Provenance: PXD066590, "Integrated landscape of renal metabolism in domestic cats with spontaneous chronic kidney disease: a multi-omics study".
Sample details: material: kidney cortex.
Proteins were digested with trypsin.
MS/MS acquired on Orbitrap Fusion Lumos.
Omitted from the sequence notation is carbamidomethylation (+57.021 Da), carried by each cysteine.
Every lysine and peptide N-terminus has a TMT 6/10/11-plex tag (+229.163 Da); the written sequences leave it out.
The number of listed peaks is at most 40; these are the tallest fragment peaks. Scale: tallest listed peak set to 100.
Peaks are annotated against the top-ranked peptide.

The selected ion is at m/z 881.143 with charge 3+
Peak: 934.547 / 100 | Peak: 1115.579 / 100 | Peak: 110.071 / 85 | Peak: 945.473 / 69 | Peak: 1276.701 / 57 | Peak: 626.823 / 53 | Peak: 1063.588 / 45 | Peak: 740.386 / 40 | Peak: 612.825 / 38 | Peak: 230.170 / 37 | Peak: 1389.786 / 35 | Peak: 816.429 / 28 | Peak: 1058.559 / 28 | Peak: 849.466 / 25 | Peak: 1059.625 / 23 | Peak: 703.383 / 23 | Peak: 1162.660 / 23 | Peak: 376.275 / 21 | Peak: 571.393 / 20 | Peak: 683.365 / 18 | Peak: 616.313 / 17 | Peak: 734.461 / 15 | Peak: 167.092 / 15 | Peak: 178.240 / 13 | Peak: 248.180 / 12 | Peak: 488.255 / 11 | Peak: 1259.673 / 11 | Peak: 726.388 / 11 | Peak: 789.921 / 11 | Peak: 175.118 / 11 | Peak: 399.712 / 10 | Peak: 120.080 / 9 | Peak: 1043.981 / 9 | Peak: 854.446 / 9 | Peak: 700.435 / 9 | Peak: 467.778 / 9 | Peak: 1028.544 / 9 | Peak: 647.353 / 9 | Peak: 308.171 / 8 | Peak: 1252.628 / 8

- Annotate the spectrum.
  175.118 y(1) +R; 571.393 y(5); 700.435 y(6) +E; 934.547 y(8) +PH; 467.778 y(8)(2+); 1063.588 y(9) +E; 1162.660 y(10) +V; 1276.701 y(11) +N; 1389.786 y(12) +L; 488.255 b(2) +EE; 616.313 b(4) +GA; 816.429 b(6) +SL; 945.473 b(7) +E; 1058.559 b(8) +L; 1115.579 b(9) +G; 1252.628 b(10) +H; 626.823 b(10)(2+); 683.365 b(11)(2+) +L; 740.386 b(12)(2+) +N; 789.921 b(13)(2+) +V; 854.446 b(14)(2+) +E; 1259.673 y(11)-NH3; 308.171 int(LGH); 647.353 int(PHEGLL); 110.071 imm(H); 230.170 cleaved tag

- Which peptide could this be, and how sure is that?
  EEGASLELGHLNVEPHEGLLLR (near certain)

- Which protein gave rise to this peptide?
  Glycosyl hydrolase family 13 catalytic domain-containing protein (SLC3A2, A0ABI8A966), residues 502 to 523.